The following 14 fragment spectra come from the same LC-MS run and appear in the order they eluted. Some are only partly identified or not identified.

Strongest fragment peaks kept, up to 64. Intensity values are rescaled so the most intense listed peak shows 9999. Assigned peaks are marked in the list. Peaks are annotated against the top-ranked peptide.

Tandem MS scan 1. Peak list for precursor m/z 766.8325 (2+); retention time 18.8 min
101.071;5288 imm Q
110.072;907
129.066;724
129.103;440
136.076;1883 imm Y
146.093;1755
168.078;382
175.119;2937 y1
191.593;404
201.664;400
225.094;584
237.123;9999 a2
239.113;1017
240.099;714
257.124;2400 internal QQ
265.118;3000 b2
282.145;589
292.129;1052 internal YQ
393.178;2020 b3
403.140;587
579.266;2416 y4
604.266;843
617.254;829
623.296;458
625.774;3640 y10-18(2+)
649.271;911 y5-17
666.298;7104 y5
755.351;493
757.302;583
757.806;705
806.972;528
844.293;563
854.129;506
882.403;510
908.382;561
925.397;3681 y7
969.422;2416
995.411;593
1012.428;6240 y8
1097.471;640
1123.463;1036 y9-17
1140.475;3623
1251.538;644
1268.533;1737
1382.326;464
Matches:
* TYQQSC[+57.0215]VSSC[+57.0215]R[+0.9840]R: fairly confident
Calculated monoisotopic mass: 1531.6508 Da | Species: Homo sapiens | Stretches of unproven order: T1-Y2, C6-V7, S9-R11

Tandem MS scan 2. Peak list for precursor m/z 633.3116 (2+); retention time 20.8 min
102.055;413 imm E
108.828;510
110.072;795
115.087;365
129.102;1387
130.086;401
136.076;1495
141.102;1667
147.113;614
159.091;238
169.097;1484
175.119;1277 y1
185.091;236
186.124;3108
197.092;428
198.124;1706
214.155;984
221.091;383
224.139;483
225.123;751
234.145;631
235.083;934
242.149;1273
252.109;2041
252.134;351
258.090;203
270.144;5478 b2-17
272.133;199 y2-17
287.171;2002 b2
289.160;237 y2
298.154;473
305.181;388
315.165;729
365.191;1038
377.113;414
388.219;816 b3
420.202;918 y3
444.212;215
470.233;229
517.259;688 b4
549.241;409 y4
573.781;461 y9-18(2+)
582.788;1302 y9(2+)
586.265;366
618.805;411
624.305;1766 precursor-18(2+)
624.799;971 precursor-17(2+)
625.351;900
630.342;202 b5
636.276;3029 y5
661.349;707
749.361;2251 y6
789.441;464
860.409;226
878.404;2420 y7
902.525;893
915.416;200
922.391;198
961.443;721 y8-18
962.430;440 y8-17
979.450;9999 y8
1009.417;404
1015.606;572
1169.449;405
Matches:
* TK[+57.0215]TEISEMNR: fairly confident
Calculated monoisotopic mass: 1264.6082 Da | Species: Homo sapiens | Stretches of unproven order: none

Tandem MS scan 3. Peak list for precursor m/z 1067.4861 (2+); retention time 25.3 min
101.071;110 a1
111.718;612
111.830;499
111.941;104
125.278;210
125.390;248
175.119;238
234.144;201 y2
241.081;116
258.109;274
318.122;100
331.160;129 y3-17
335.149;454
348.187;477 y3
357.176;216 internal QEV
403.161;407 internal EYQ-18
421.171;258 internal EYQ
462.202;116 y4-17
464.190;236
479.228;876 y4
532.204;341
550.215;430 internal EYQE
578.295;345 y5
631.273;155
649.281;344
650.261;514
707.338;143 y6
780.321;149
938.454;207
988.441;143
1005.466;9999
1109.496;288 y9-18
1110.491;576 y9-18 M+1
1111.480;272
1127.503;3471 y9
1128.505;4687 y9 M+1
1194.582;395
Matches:
* QDM[+15.9949]AC[+57.0215]LIREYQEVMNSK with an M+3 precursor: fairly confident
Calculated monoisotopic mass: 2129.9544 Da | Stretches of unproven order: Q1-R8, E9-Q11, S16-K17

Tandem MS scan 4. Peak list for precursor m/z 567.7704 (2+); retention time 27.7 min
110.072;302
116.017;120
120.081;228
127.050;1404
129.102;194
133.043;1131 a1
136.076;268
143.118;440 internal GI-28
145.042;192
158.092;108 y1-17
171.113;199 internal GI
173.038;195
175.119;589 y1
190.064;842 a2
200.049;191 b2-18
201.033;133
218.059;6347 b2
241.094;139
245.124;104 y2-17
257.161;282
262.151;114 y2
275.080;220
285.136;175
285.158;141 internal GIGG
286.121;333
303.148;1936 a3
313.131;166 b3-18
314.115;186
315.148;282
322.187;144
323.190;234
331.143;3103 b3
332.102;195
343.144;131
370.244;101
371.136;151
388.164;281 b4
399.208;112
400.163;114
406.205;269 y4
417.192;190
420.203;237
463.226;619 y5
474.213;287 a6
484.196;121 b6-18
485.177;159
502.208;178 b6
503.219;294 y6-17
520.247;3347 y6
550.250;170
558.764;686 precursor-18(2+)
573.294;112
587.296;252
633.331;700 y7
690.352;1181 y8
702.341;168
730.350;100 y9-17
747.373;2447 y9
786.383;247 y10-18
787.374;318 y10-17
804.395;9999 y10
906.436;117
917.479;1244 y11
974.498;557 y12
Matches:
* C[+57.0215]GIGGGIGGGSSR: confident
Calculated monoisotopic mass: 1133.5248 Da | Stretches of unproven order: G10-S11

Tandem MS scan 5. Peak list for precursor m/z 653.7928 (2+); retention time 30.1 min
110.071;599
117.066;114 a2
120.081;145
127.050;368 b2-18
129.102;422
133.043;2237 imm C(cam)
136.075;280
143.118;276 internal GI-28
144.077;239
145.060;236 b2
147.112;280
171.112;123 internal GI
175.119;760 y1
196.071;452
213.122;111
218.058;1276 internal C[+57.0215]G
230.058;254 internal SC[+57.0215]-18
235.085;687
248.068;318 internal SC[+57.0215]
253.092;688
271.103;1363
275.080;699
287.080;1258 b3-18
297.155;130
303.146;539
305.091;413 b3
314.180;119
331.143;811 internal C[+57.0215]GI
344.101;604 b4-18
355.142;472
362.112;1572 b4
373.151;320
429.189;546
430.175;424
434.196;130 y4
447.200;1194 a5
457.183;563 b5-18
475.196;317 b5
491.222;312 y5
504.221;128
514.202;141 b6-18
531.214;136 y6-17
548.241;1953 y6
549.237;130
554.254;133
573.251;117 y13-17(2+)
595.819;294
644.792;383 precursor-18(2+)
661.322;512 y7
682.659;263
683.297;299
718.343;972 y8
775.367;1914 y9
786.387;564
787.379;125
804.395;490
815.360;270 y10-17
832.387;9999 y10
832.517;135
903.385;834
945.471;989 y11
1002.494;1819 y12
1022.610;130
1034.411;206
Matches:
* GSC[+57.0215]GIGGGIGGGSS[+27.9949]R: tentative
* GSC[+57.0215]GIGGGIGGGS[+27.9949]SR: tentative

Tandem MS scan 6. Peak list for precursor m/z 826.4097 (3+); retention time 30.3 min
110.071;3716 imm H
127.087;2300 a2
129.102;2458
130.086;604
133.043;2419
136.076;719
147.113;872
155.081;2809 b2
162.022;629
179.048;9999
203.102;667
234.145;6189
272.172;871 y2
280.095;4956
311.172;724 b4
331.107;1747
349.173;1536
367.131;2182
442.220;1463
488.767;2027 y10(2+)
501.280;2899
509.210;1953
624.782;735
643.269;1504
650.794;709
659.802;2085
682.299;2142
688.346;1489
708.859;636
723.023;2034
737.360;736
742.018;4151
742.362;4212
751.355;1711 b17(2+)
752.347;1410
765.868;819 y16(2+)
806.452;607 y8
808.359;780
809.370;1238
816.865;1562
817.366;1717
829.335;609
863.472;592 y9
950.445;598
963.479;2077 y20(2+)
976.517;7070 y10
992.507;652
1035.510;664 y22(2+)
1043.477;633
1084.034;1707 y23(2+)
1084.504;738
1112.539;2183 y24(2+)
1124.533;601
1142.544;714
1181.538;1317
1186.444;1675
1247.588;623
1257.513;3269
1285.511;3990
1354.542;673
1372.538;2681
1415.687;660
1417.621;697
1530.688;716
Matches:
* GPVGPSGPP[+15.9949]GKDGTSGHP[+15.9949]GPIGPP[+15.9949]GPR: doubtful

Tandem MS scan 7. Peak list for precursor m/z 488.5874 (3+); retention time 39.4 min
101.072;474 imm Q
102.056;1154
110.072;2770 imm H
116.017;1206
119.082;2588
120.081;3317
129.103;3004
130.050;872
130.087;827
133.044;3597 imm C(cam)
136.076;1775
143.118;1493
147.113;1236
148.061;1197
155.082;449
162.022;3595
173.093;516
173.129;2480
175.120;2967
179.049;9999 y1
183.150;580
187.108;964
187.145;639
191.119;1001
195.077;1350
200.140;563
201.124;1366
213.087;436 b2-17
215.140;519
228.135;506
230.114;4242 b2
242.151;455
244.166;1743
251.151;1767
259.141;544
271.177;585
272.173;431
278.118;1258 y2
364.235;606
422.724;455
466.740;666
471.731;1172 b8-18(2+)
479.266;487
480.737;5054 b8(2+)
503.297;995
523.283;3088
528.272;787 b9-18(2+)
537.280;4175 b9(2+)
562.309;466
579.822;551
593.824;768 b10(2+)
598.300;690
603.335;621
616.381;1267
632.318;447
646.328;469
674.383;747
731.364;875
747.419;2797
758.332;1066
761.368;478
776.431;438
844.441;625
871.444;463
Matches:
* TQTLQHHNLLVC[+57.0215]: leaning

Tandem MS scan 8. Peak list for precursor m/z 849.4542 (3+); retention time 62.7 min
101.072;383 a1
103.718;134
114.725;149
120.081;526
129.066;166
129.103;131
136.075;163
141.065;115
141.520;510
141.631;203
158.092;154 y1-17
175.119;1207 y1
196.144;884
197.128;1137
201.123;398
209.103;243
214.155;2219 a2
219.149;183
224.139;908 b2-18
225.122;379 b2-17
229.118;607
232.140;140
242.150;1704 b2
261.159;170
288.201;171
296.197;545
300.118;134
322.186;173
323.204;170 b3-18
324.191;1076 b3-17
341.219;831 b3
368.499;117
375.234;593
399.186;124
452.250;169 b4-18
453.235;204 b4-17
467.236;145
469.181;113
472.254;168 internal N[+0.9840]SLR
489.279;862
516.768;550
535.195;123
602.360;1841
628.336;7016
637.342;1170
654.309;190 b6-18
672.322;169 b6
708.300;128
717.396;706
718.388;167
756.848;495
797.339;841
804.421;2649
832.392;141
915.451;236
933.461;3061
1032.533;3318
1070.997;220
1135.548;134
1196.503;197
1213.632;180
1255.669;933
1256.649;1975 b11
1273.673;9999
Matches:
* QLVESDIN[+0.9840]SLRRILDELTLC[+57.0215]R with an M+2 precursor: tentative
* QLVESDINSLRRILDELTLC[+57.0215]R with an M+3 precursor: doubtful

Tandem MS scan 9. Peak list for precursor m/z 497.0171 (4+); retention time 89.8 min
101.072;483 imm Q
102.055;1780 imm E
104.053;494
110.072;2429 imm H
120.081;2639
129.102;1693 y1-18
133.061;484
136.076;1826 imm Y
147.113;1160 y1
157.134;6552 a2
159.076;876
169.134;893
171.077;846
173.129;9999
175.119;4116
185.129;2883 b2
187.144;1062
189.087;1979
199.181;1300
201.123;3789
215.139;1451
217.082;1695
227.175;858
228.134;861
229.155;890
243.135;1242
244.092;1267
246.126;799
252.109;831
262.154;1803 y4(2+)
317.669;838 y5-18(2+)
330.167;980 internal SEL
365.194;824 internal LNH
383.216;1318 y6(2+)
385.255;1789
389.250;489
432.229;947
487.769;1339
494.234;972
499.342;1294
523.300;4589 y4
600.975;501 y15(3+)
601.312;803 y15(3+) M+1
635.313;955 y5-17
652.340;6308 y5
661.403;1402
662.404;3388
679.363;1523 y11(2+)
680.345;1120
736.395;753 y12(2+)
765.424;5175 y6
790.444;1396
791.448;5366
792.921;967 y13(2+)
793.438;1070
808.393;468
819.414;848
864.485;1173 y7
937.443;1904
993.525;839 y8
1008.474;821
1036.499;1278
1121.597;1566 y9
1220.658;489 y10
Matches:
* LASELNHVQEVLEGYK[+27.9949]K: leaning

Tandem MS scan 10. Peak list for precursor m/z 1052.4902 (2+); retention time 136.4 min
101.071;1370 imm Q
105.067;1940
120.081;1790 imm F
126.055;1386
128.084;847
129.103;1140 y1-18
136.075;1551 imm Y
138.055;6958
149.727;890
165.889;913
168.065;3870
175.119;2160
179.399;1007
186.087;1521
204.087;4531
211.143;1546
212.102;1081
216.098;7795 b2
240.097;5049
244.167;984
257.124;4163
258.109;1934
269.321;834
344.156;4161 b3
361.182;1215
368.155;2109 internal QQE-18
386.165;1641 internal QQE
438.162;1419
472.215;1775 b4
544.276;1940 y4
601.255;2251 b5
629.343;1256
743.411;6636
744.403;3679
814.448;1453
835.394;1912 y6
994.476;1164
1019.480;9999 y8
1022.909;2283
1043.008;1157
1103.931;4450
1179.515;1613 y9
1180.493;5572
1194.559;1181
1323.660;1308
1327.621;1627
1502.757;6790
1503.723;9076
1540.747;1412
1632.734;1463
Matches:
* SQQQEPLLC[+57.0215]PSYQSYFK with an M+1 precursor: tentative

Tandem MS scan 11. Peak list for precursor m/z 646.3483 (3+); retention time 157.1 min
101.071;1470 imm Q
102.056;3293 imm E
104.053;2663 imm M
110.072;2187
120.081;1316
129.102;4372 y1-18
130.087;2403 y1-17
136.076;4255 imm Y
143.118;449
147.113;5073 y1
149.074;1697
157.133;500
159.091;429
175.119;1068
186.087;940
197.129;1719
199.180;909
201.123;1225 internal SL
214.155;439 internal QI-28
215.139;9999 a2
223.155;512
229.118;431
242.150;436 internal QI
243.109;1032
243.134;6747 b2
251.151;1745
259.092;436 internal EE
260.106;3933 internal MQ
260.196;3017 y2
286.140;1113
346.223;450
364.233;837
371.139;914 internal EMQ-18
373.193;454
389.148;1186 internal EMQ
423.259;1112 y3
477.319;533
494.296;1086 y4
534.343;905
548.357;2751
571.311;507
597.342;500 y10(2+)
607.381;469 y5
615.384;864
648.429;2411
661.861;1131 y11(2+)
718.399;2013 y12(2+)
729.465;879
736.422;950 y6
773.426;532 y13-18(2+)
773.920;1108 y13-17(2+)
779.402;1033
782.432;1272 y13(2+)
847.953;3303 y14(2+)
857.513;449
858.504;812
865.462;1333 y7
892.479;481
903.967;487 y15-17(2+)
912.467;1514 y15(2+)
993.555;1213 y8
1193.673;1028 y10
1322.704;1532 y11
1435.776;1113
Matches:
* LEMQIESLKEELAYLK: confident
Calculated monoisotopic mass: 1936.0227 Da | Species: Homo sapiens | Stretches of unproven order: S7-L8

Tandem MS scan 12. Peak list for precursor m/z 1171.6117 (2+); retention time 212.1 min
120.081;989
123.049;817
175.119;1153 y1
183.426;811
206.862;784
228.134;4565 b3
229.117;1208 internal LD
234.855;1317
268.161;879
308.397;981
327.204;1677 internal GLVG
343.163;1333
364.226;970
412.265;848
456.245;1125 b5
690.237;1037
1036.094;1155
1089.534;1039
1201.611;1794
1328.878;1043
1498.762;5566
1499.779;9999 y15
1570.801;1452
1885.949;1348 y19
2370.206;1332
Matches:
* GLGLDESGLAKQAASGLVGQENAR with an M+1 precursor: tentative

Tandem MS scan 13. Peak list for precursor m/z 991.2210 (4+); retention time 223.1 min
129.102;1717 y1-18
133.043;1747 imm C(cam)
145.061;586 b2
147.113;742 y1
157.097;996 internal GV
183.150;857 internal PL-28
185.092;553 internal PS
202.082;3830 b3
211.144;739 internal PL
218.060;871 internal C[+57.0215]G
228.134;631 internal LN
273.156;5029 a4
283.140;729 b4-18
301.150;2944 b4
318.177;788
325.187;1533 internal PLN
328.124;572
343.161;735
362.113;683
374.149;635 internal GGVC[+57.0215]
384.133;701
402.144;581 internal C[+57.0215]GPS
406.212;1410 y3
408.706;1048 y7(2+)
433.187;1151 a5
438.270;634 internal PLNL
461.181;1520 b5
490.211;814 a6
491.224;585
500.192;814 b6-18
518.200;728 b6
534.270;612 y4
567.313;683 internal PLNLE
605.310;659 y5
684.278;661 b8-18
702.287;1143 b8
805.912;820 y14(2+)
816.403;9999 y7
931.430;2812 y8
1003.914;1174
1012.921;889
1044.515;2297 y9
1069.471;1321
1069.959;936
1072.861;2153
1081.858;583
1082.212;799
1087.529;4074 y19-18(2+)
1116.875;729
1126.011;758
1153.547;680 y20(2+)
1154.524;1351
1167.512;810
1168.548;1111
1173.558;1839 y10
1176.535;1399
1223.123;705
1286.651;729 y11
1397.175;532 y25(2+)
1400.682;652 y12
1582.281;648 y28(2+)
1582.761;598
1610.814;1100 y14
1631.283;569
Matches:
* SGGVC[+57.0215]GPSPPC[+57.0215]ITTVSVNESLLTPLNLEIDPNAQC[+57.0215]VK with a calcium ion in place of two protons (+37.947 Da) (unlocalised): fairly confident

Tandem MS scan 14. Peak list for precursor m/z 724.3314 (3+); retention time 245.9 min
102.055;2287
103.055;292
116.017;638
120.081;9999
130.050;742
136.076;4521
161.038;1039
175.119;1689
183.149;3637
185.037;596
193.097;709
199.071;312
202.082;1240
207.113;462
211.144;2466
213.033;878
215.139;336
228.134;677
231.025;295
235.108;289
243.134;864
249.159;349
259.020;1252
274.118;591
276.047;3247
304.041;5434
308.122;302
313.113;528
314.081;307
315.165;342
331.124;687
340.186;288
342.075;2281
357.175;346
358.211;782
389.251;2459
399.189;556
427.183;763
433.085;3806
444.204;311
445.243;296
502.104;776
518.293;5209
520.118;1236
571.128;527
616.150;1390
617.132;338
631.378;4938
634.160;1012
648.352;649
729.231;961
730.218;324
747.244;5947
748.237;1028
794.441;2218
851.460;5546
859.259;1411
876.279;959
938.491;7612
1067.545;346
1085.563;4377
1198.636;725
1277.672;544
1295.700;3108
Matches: unassigned

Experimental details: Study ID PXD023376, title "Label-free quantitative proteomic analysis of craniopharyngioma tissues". The sample material stems from Homo sapiens. Experimental condition: material: tumor tissue; clinical group: adamantinomatous craniopharyngioma. Digestion enzyme: trypsin. The mass spectrometer used was Q Exactive Plus, with HCD as the fragmentation method.